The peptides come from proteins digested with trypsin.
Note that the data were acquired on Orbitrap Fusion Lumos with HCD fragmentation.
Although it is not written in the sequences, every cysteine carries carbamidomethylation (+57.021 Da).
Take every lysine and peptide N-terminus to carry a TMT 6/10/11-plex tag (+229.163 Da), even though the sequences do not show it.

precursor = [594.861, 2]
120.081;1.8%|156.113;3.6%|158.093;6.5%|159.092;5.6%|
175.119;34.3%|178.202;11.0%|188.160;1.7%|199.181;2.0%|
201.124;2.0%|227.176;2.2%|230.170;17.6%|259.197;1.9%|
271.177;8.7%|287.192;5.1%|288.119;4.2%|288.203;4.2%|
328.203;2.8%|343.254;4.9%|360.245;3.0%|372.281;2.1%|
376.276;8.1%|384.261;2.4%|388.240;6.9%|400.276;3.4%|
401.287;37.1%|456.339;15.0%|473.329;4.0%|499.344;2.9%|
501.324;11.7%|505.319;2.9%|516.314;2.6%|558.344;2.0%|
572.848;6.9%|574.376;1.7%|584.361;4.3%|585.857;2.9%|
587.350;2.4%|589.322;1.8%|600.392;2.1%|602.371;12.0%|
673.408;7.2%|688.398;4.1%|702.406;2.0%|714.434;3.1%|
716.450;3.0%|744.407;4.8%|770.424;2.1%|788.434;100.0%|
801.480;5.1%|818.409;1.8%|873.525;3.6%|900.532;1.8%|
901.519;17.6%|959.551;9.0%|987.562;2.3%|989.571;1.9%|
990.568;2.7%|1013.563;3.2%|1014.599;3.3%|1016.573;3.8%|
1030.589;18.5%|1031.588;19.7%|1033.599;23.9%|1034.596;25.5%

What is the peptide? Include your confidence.
GTLTADILR (prob. 0.99)

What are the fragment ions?
ion	m/z
b6	788.434
y3	401.287
y1	175.119
intact tag	230.170
b7	901.519
b4	602.371
b3	501.324
y2-NH3	271.177
b5	673.408
b2	388.240
y1-NH3	158.093
y7	801.480
b1	287.192
b4-H2O	584.361
internal-TAD	288.119
y2	288.203
y6	688.398
a3	473.329
a7	873.525
b8	1014.599
a2	360.245
precursor-H2O^2+	585.857
y4	516.314
y3-NH3	384.261
y5	587.350
internal-IL	227.176
b6-H2O	770.424
internal-IL-CO	199.181
a1	259.197
a4	574.376

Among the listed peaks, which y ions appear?
y1, y2, y3, y4, y5, y6 and y7.

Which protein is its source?
Protein arginine methyltransferase NDUFAF7, mitochondrial (Ndufaf7, Q9CWG8), residues 123 to 131.